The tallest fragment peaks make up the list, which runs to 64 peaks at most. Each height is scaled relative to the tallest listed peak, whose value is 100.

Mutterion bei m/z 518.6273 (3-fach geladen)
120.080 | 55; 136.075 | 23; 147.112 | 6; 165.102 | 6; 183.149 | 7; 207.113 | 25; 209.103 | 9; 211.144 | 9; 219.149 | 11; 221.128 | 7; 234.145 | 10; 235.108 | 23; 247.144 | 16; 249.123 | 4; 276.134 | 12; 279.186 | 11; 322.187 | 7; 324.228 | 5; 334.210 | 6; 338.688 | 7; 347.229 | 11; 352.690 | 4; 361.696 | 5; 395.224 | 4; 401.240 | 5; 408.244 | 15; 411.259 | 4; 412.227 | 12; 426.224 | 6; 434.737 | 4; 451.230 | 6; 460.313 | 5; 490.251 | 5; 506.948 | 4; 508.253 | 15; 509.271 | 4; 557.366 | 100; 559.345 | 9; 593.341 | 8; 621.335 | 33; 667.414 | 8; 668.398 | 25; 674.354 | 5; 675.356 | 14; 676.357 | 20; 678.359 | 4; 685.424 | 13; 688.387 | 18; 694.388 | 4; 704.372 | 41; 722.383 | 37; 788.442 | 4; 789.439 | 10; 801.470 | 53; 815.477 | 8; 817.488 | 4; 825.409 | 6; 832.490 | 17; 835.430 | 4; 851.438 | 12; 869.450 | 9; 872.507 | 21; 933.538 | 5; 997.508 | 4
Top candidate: AHLEGLTFQPLLSK
How sure: 99%
Elemental formula: C72H116N18O20; Calculated mass: 1552.8613 Da; Share of listed intensity explained: 56%; Bonds covered: 12 of 13; Residues the ladder does not order: A1-H2
Matched peaks: 120.080 immonium F, 147.112 y_1, 183.149 PL-CO internal, 209.103 b_2, 211.144 PL internal, 221.128 TF-CO internal, 234.145 y_2, 249.123 TF internal, 276.134 FQ internal, 279.186 y_5²⁺, 322.187 b_3, 324.228 PLL internal, 334.210 y_6-H2O²⁺, 347.229 y_3, 352.690 b_7-H2O²⁺, 361.696 b_7²⁺, 411.259 PLLS internal, 426.224 b_8-H2O²⁺, 451.230 b_4, 460.313 y_4, 490.251 b_9-H2O²⁺, 508.253 b_5, 557.366 y_5, 593.341 a_6, 621.335 b_6, 667.414 y_6-H2O, 668.398 y_6-NH3, 685.424 y_6, 694.388 a_7, 722.383 b_7, 832.490 y_7, 851.438 b_8-H2O, 869.450 b_8, 933.538 y_8, 997.508 b_9

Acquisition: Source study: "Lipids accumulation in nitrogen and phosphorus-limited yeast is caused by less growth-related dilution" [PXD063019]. Species listed for the study: Yarrowia lipolytica and Rhodotorula toruloides. Sample conditions: strain: IFO0880; material: cells; method: label-free data-dependent acquisition, Orbitrap Fusion Lumos. Proteins were cut into peptides with trypsin. Fragmentation method: HCD.